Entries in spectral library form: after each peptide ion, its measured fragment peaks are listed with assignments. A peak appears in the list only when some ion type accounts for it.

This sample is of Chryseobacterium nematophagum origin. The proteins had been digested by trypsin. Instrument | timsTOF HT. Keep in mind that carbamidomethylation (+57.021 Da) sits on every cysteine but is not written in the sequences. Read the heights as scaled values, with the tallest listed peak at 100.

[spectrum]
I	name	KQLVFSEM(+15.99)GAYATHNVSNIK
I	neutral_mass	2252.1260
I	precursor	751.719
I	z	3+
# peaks
370.2447 : 3% <b3> / 461.2738 : 6% <y4> / 469.3134 : 4% <b4> / 616.3788 : 3% <b5> / 674.3857 : 3% <y6>
745.7191 : 3% <p-H2O+++> / 811.4457 : 9% <y7> / 832.4513 : 3% <b7> / 910.4534 : 3% <y17-CH4SO++> / 912.4902 : 7% <y8>
942.4517 : 7% <y17++> / 983.5261 : 6% <y9> / 988.4691 : 2% <b18-H2O++> / 997.4763 : 2% <b18++> / 1036.5232 : 2% <b9>
1107.5468 : 4% <b10> / 1146.5933 : 10% <y10> / 1217.6298 : 3% <y11> / 1270.6119 : 2% <b11> / 1421.6881 : 2% <y13>
1550.7157 : 2% <y14> / 1573.7635 : 3% <y15-CH4SO> / 1637.7642 : 7% <y15> / 1693.8016 : 2% <b15> / 1720.8325 : 6% <y16-CH4SO>
1766.8217 : 2% <y16-H2O> / 1784.8282 : 16% <y16> / 1792.8739 : 2% <b16> / 1866.8748 : 2% <y17-NH3> / 1879.8810 : 2% <b17>
1932.9828 : 4% <y18-CH4SO> / 1996.9846 : 15% <y18> / 2107.0273 : 10% <b19> / 2125.0498 : 6% <y19> / 2253.1372 : 100% <p>
Confidence: high

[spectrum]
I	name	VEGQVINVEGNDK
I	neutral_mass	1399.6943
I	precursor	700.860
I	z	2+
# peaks
229.1194 : 6% <b2> / 285.1562 : 6% <internal GQV> / 297.1214 : 5% <internal EGQ-H2O> / 315.1273 : 12% <internal EGQ> / 386.2012 : 9% <a4>
396.1873 : 7% <b4-H2O> / 414.2005 : 30% <b4> / 415.1961 : 8% <y4-H2O> / 433.2053 : 36% <y4> / 495.2491 : 4% <b5-H2O>
496.2453 : 4% <b5-NH3> / 513.2634 : 7% <b5> / 544.2402 : 7% <y5-H2O> / 545.2226 : 11% <y5-NH3> / 558.2977 : 4% <y10++>
562.2454 : 40% <y5> / 586.7990 : 6% <y11++> / 651.3186 : 4% <y12++> / 661.3195 : 10% <y6> / 758.3326 : 13% <y7-NH3>
775.3574 : 97% <y7> / 839.4656 : 12% <b8> / 871.4232 : 10% <y8-NH3> / 888.4414 : 100% <y8> / 987.5121 : 68% <y9>
1097.5580 : 11% <y10-H2O> / 1115.5717 : 6% <y10> / 1155.5634 : 10% <y11-NH3> / 1172.5906 : 71% <y11> / 1284.6278 : 4% <y12-NH3>
1301.6226 : 6% <y12> / 1400.6942 : 36% <p>
Confidence: high

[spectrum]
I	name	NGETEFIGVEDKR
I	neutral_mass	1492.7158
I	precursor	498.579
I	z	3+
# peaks
301.1146 : 4% <b3> / 315.1688 : 5% <y5-NH3++> / 343.1888 : 5% <y6-H2O++> / 530.2625 : 3% <y4-NH3> / 546.7870 : 8% <y9++>
547.2911 : 17% <y4> / 597.3087 : 6% <y10++> / 629.3333 : 3% <y5-NH3> / 646.3487 : 9% <y5> / 681.3442 : 6% <y12-H2O++>
690.3337 : 11% <y12++> / 703.3724 : 100% <y6> / 816.4604 : 41% <y7> / 963.5242 : 52% <y8>
Confidence: high